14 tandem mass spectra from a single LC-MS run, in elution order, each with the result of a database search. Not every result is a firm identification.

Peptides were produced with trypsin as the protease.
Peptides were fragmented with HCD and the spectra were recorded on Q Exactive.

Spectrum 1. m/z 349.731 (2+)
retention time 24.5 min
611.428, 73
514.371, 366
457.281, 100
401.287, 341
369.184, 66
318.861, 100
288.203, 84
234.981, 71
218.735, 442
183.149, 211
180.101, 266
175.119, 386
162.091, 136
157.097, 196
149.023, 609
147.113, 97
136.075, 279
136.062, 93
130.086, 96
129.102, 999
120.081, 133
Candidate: none found

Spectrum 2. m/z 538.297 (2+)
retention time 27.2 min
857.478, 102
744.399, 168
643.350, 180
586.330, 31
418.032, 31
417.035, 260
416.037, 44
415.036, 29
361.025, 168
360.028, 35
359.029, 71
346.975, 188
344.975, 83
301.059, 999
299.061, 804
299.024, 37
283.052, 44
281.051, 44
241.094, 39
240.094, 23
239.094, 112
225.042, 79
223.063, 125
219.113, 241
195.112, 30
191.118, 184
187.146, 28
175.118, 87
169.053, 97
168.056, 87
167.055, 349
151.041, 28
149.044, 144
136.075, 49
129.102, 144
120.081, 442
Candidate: none found

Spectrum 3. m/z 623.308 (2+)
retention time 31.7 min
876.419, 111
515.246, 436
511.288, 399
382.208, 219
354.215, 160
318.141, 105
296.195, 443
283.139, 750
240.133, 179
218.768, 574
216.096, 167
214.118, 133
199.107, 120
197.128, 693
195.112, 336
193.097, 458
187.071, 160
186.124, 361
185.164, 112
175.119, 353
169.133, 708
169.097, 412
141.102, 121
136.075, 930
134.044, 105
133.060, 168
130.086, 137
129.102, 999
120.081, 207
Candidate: none found

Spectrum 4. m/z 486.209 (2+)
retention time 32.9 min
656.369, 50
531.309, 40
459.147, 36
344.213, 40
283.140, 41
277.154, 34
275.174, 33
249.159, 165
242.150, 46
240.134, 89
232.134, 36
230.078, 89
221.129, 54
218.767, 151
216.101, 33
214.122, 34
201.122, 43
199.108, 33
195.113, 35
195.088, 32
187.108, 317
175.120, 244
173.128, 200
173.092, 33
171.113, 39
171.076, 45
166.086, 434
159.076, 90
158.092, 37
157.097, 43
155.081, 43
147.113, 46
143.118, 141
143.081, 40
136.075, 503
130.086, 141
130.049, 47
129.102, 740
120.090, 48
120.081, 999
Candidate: unidentified

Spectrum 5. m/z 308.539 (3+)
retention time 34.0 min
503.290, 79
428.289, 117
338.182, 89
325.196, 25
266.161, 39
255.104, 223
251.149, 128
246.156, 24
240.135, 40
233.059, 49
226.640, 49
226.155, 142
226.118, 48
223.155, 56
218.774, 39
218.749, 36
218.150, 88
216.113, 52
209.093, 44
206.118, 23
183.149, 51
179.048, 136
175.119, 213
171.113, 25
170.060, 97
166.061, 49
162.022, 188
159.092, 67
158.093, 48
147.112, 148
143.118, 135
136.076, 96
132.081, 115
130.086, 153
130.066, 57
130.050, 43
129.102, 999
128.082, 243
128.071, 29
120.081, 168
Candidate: unidentified

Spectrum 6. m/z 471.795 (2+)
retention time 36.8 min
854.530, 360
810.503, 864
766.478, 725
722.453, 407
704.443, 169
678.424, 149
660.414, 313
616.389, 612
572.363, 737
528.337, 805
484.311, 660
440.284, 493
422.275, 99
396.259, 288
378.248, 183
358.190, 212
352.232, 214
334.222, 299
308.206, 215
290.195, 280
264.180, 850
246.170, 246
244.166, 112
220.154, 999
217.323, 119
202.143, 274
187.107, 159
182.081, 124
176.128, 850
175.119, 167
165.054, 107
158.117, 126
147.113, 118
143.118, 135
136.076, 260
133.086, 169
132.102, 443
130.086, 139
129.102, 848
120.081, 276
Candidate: no confident match

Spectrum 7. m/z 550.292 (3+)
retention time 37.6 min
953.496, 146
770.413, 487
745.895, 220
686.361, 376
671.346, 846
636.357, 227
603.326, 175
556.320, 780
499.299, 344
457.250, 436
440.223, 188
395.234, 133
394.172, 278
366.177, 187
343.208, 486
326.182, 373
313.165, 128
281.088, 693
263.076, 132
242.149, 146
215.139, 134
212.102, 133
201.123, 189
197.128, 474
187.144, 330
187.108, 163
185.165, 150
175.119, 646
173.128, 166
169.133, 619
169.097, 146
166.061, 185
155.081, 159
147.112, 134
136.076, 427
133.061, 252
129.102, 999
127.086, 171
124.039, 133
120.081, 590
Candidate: not identified

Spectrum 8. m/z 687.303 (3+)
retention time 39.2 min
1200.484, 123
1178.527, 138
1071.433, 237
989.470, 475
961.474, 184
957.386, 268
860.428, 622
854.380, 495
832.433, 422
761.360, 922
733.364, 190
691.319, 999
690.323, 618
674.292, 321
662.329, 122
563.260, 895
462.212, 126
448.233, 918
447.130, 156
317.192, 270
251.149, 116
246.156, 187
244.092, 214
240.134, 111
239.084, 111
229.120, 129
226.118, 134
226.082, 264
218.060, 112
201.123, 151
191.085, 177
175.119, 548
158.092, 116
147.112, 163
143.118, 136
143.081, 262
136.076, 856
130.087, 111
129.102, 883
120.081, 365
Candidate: SMSRVEAVENCYQDMAAR
How sure: 90%
Matched peaks: y1 175.119 | y2 246.156 | y3 317.192 | y4 448.233 | y5 563.260 | y6 691.319 | y7 854.380 | y8 957.386 | y9 1071.433 | y10 1200.484 | b4 462.212 | b6 690.323 | b7 761.360 | b8 860.428 | b9 989.470 | y1-NH3 158.092 | y6-NH3 674.292 | a2 191.085 | a6 662.329 | a7 733.364 | a8 832.433 | a9 961.474 | int(AA) 143.081 | int(VE-CO) 201.123 | int(NC) 218.060 | int(EN-H2O) 226.082 | int(VE) 229.120 | int(EN) 244.092 | imm(Y) 136.076

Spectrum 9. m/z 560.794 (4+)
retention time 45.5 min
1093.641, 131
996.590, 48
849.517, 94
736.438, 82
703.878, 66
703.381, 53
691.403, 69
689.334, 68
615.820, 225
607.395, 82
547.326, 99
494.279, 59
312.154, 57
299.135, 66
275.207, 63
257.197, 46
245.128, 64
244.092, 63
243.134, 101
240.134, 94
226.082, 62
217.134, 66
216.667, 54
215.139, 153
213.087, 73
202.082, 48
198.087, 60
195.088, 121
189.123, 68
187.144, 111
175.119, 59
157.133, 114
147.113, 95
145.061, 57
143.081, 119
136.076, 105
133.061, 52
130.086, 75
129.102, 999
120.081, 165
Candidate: unassigned
Part of the spectrum fits: AAIENSPFLEGFKKK, 3+, precursor 560.31. Ions: b2 143.081 | y1 147.113 | y2 275.207 | y5 607.395 | y6 736.438 | y7 849.517 | y8 996.590 | y9 1093.641

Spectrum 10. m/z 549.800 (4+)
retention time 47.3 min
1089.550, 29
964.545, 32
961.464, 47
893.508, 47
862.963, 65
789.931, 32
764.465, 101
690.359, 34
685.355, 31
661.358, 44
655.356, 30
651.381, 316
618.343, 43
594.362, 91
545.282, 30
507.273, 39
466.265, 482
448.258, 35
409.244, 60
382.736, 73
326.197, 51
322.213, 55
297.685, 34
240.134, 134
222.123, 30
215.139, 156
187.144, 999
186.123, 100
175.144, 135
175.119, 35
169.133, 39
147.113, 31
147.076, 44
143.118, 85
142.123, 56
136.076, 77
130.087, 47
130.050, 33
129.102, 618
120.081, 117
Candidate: unassigned

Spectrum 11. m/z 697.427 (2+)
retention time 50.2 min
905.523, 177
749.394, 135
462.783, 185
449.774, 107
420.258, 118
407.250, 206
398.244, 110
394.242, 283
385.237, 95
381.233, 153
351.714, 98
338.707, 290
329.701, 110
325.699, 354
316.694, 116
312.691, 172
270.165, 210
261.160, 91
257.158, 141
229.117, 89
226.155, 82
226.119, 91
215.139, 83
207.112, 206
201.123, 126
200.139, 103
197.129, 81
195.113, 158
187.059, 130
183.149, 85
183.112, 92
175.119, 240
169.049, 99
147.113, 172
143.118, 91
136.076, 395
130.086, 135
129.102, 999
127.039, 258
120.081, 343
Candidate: no reliable match

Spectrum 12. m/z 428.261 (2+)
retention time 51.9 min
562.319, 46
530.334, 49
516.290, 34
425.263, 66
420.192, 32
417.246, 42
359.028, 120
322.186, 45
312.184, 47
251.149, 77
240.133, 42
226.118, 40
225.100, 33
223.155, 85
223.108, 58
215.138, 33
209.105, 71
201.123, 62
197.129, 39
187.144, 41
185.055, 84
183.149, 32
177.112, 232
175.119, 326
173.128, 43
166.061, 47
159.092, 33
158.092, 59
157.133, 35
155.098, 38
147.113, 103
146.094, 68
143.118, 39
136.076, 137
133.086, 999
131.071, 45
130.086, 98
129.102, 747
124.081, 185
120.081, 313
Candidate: unassigned

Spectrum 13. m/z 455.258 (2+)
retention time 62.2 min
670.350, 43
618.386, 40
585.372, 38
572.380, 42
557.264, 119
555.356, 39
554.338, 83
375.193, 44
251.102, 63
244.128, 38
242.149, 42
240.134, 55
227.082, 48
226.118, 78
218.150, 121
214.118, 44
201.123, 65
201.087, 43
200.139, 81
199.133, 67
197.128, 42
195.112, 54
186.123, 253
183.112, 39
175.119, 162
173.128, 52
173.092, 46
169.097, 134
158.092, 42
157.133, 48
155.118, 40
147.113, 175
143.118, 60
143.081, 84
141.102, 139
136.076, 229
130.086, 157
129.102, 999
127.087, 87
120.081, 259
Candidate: unknown

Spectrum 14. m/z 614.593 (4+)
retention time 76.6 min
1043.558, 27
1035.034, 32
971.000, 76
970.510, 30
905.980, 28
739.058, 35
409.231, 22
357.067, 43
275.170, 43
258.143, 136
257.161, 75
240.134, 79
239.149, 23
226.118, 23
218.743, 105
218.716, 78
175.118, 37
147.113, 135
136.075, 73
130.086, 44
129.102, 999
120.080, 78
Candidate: none found